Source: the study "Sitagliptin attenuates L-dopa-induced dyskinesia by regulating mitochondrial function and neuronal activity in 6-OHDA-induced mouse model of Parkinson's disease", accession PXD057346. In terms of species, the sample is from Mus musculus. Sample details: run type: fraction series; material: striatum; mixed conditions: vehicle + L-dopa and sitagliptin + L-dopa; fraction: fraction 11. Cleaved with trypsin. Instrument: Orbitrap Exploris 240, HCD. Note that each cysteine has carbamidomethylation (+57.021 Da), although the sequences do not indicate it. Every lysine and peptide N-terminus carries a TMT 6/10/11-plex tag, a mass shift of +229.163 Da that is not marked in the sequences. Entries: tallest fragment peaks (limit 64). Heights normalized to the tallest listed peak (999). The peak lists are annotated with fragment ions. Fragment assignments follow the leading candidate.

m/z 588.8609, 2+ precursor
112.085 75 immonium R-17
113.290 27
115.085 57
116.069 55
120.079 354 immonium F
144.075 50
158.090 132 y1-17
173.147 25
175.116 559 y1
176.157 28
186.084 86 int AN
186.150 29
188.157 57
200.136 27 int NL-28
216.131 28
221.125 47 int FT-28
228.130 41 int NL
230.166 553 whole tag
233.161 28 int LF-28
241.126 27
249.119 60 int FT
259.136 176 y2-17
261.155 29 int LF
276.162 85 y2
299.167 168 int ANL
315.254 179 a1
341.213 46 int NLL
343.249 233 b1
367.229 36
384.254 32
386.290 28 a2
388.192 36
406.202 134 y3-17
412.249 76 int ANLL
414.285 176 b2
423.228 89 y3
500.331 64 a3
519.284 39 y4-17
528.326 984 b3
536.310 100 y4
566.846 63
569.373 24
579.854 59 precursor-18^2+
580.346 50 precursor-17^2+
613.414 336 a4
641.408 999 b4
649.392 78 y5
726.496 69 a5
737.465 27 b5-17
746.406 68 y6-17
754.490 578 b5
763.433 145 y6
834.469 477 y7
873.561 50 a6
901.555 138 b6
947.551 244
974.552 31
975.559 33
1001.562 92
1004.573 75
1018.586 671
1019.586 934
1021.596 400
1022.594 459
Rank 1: LANLLFTR, toss-up; or LANILFTR, toss-up
Leucine and isoleucine cannot be told apart here.
Measured neutral mass: 1175.707 Da